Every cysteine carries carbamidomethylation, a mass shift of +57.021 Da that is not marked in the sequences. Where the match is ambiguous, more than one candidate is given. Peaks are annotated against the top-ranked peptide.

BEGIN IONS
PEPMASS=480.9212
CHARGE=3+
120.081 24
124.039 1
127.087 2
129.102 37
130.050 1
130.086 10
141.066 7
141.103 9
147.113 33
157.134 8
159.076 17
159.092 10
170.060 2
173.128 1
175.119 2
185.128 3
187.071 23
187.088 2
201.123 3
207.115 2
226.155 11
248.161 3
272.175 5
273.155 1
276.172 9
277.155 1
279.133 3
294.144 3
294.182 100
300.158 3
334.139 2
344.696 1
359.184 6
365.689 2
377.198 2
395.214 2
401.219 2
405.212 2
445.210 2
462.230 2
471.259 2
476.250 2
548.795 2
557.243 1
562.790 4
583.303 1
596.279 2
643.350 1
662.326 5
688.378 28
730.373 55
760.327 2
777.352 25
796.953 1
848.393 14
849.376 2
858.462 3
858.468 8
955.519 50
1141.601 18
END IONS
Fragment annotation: 129.102 is y1-H2O, 130.086 is y1-NH3, 147.113 is y1, 159.076 is a2, 159.092 is immonium W, 187.071 is b2, 226.155 is PK internal, 248.161 is y2, 300.158 is b3, 365.689 is y6(2+), 562.790 is y9-NH3(2+), 730.373 is y6, 858.468 is y7, 955.519 is y8, 1141.601 is y9
Possible peptides:
#1 GEIWPKPQQETK (99%)
Modifications: none
Molecular formula: C65H101N17O20
Bonds covered: 7 of 11
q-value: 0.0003
From protein: Beta-hexosaminidase (LOC113498601, A0A7E5W1I2)
Residues: 32-43
Species: Trichoplusia ni
Stretches of unproven order: G1-E2, P7-E10

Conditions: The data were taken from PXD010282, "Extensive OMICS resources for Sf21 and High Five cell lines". Species in the dataset: Spodoptera frugiperda and Trichoplusia ni. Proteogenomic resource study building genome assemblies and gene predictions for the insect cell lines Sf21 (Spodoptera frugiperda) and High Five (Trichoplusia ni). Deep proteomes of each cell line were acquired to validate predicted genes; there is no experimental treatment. Experimental condition: strain: High Five; material: cells; extract: tryptic peptides, high pH reversed-phase prefractionated; method: MaxQuant Andromeda peak list, HCD FTMS. The protease here was trypsin. Multiply charged fragments may be listed at their singly charged m/z, since the data were charge-deconvoluted.